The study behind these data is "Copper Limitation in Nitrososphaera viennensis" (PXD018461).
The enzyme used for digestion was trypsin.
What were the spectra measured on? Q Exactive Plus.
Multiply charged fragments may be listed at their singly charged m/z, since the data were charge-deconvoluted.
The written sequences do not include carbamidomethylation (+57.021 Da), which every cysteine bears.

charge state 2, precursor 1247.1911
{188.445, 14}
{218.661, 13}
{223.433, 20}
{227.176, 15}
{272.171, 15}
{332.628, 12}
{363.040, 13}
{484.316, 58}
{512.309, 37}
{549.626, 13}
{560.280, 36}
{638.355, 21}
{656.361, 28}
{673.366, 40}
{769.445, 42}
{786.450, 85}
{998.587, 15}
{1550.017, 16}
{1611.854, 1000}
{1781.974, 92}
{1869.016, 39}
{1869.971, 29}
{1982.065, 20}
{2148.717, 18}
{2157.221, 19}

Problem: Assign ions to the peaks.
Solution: 272.171 = y2 | 560.280 = y5 | 673.366 = y6 | 786.450 = y7 | 998.587 = y9 | 1611.854 = y14 | 1781.974 = y16 | 1869.016 = y17 | 1982.065 = y18 | 227.176 = b2 | 512.309 = b5 | 769.445 = b8 | 484.316 = a5

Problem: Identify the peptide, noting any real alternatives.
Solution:
1. LLEGVLSGIPNECLVIIISNSPR (99%)

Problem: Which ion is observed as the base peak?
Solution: m/z 1611.854 is identified as y14, representing the last 14 residues (PNECLVIIISNSPR), charge 1+.

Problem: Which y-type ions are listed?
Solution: y2, y5, y6, y7, y9, y14, y16, y17 and y18.